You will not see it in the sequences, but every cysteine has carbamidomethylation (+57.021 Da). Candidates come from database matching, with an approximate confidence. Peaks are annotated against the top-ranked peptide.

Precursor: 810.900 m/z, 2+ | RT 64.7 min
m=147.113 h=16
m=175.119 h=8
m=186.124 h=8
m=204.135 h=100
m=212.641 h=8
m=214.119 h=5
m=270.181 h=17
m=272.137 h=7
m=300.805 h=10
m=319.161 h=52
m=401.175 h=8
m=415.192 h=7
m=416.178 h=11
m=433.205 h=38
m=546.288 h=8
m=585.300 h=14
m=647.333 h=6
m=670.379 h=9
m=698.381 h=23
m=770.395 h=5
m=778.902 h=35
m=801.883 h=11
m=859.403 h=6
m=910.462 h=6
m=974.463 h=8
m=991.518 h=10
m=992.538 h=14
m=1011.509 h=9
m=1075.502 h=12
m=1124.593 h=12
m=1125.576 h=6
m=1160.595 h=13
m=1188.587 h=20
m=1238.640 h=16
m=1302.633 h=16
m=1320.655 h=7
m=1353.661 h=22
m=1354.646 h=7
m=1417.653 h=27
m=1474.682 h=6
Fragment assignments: y1 = 147.113, y2-18 = 186.124, y2 = 204.135, b2 = 272.137, y3 = 319.161, b3 = 401.175, y4-18 = 415.192, y4-17 = 416.178, y4 = 433.205, y5 = 546.288, b5 = 585.300, y6 = 647.333, b6 = 698.381, prec-64^2+ = 778.902, prec-18^2+ = 801.883, b8-64 = 910.462, b8 = 974.463, b9-64 = 1011.509, b9 = 1075.502, b10-64 = 1124.593, a10 = 1160.595, b10 = 1188.587, b11-64 = 1238.640, b11 = 1302.633, b12-64 = 1353.661, b12 = 1417.653, b13 = 1474.682
What it could be:
1. RDEIAIM(ox)ETINN(deam)GK (99%)
Calculated mass: 1619.7825 Da
Share of listed intensity explained: 82%
From protein: 4-trimethylaminobutyraldehyde dehydrogenase (Aldh9a1, Q9JLJ3)
Protein positions: 88-101
Organism: Rattus norvegicus
Residues the ladder does not order: R1-D2, I4-A5, M7-E8

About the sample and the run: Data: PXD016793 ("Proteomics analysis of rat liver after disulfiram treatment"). Sample source (organism): Rattus norvegicus. The sample: strain: Sprague-Dawley; material: liver; treatment: disulfiram; dose: 100 mg/kg body weight; medium: standard diet; time: 12 weeks. The peptides result from digestion with trypsin. MS2 spectra: HCD, acquired on Q Exactive.